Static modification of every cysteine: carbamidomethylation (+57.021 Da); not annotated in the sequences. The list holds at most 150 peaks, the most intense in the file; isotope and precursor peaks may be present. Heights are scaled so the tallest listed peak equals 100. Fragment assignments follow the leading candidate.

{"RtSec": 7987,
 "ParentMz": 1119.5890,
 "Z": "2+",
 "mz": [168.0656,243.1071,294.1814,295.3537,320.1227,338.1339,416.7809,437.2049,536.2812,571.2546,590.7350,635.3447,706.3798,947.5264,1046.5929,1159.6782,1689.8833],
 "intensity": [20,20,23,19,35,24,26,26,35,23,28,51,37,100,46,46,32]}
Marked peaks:
294.1814 → y2
536.2812 → y4
635.3447 → y5
706.3798 → y6
947.5264 → y8
1046.5929 → y9
1159.6782 → y10
338.1339 → b3
437.2049 → b4
320.1227 → b3-H2O
243.1071 → internal NQ
Interpretation: SSYVLSDQQAIVLQAVNQFK (prob. 90%)
Modified residues: none
Formula: C100H160N26O32
Theoretical neutral mass: 2237.1692 Da
Precursor mass error: -2.6 ppm
Share of listed intensity explained: 75%
Backbone bonds with an ion: 9 of 19
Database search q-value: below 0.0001
Protein: Major vault protein (MEDL_12087, A0A8S3QQT6)
Protein positions: 1062-1081
Species: Mytilus edulis
Order not shown by the fragments: S1-Y3, L5-A10, L13-Q14, N17-Q18, F19-K20

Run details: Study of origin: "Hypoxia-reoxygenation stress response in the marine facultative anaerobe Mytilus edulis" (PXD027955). The specimen is from Mytilus edulis. Conditions of this sample: material: digestive gland mitochondria; extract: phosphoprotein enrichment; treatment: normoxic control. Digestion enzyme: trypsin. Source instrument: Q Exactive.